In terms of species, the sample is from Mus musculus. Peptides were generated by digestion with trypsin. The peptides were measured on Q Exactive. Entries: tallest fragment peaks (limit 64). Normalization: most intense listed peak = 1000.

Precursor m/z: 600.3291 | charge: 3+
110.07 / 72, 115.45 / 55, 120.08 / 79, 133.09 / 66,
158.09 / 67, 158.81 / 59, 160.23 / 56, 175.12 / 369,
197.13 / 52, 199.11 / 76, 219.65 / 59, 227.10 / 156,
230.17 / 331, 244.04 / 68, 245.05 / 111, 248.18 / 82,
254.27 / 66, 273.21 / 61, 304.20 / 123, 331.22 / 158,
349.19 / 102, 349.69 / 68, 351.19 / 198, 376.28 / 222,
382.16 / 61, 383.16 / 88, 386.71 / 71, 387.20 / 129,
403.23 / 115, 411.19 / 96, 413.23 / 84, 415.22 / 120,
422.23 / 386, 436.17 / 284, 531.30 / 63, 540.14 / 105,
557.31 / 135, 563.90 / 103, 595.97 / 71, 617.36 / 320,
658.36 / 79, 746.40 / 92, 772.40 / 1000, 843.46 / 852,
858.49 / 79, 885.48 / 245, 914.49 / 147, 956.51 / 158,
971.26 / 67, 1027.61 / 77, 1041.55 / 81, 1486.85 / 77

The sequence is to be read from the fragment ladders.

Precursor m/z 600.3291 at 3+ works out to 1797.965 Da neutral mass.

y ions in order from the C-terminus, measured from water plus a proton (19.018):
y1 175.12: +156.10 = R
y3 403.23: +228.11 = perhaps D + L/I, or E + V, or M + P (order unknown)
y5 617.36: +214.13 = perhaps L/I + T (order unknown)
y6 746.40: +129.04 = E
y7 843.46: +97.06 = P
y8 914.49: +71.03 = A
Final y -> MH+: 884.48 = an unresolved gap

The b series is read from the N-terminus and starts from a proton (1.007):
b1 331.22: +330.21 = T with the terminal +229.16
b3 557.31: +226.09 = perhaps E + P (order unknown)
b4 658.36: +101.05 = T
b? 772.40: +114.04 = maybe N, or G + G
b? 885.48: +113.08 = L/I
b? 956.51: +71.03 = A

That gives (+229.16)-T{226.09}T{114.04}LAPE{214.13}{228.11}R; these steps do not settle the rest. Leu and Ile weigh the same, so both are written L.

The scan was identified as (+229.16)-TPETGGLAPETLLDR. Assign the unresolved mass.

226.09 = PE (calculated 226.095)
114.04 = GG (calculated 114.043)
214.13 = TL (calculated 214.132)
228.11 = LD (calculated 228.111)
The peptide's calculated mass is 1797.968 Da.

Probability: 99%
Assignments:
ion	m/z
y1-17	158.09
y1	175.12
PE-28 internal	199.11
PE internal	227.10
tag ion	230.17
b1	331.22
y3	403.23
y7-18^2+	413.23
y7^2+	422.23
b3	557.31
y5	617.36
b4	658.36
y6	746.40
b6	772.40
y7	843.46
b7	885.48
y8	914.49
b8	956.51